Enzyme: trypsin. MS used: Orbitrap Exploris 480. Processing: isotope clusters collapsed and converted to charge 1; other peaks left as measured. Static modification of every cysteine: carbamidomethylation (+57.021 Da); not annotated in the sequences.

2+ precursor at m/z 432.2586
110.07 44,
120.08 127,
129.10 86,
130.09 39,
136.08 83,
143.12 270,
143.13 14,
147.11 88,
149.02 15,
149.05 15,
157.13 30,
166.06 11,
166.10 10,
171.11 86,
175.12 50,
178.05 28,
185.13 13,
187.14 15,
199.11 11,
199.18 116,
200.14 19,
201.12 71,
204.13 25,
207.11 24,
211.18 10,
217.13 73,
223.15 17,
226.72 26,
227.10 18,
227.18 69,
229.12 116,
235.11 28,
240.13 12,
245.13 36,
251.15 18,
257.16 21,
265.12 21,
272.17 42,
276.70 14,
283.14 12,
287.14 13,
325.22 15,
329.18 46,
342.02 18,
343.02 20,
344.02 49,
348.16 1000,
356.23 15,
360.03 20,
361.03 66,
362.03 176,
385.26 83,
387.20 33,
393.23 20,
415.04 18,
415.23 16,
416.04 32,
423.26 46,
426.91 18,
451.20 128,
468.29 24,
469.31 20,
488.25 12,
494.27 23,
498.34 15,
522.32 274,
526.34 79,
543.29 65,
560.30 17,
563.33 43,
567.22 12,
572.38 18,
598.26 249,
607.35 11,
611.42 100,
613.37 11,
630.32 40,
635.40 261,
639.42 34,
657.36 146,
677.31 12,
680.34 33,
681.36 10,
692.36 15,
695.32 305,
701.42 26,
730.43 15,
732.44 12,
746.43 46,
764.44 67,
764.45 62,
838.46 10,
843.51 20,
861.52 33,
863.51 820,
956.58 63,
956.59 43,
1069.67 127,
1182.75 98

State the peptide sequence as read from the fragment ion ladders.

For the precursor at m/z 432.2586 in charge state 2+, the neutral mass is 862.503 Da.

y fragments, read from the C-terminus, starting with one water and one proton (19.018):
y1 175.12: +156.10 = R
y2 272.17: +97.05 = P
y3 385.26: +113.09 = L/I
y4 522.32: +137.06 = H
y5 635.40: +113.08 = L/I
y6 764.44: +129.04 = E
Difference between MH+ and the last y ion: 99.07 = V

It matches VEIHLPR, which is 862.502 Da by calculation. The mass differences alone cannot distinguish L from I.

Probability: 0.99
What each peak is: 175.12 y1; 272.17 y2; 385.26 y3; 522.32 y4; 635.40 y5; 764.44 y6; 229.12 b2; 240.13 b4²⁺; 746.43 y6-H2O; 201.12 a2; 423.26 precursor-H2O²⁺; 863.51 precursor; 110.07 imm. H